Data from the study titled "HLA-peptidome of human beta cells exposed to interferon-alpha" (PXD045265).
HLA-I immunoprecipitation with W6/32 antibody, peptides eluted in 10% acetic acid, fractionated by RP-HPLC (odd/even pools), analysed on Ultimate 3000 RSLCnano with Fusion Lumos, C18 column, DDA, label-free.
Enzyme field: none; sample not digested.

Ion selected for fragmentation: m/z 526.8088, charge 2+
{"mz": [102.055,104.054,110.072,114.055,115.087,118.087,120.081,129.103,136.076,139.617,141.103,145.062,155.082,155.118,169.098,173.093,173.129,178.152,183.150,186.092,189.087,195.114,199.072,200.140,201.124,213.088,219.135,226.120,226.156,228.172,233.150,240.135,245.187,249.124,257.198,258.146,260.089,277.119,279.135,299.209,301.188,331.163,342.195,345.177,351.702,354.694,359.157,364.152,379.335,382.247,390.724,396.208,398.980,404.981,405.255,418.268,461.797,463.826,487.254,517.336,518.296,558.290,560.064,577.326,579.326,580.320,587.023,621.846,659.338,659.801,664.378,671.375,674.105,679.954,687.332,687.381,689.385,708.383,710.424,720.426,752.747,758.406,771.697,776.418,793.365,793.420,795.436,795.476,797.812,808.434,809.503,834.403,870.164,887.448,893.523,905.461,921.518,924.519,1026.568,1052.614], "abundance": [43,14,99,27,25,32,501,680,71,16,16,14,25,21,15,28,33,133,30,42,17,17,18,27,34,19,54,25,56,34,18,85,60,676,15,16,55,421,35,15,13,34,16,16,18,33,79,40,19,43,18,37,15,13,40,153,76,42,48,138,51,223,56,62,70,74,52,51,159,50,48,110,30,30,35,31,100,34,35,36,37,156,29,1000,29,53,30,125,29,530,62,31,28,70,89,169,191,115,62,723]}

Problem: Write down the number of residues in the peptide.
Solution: The peptide is 9 residues long.

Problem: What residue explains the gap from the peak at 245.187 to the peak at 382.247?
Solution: For a gap of 137.060, the match is histidine (H), with residue mass 137.059.

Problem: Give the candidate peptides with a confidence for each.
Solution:
  KESVVQHLI | almost certain, 99%

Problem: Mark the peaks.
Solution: {"y2": 245.187, "y3": 382.247, "y7": 795.476, "y8": 924.519, "b2": 258.146, "b3": 345.177, "b6": 671.375, "b7": 808.434, "b8": 921.518, "b2-H2O": 240.135, "b7-NH3(2+)": 396.208, "a8": 893.523, "parent-NH3(2+)": 518.296, "parent": 1052.614, "imm E": 102.055, "imm H": 110.072}

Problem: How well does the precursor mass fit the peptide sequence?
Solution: The calculated m/z equals 526.8086; accordingly, the error equals +0.4 ppm.

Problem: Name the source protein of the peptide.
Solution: Centromere protein N (CENPN, Q96H22), residues 45 to 53.

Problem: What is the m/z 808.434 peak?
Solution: The m/z 808.434 peak is b7, meaning the first 7 residues (KESVVQH), charge 1+.

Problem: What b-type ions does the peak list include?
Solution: b2, b3, b6, b7 and b8.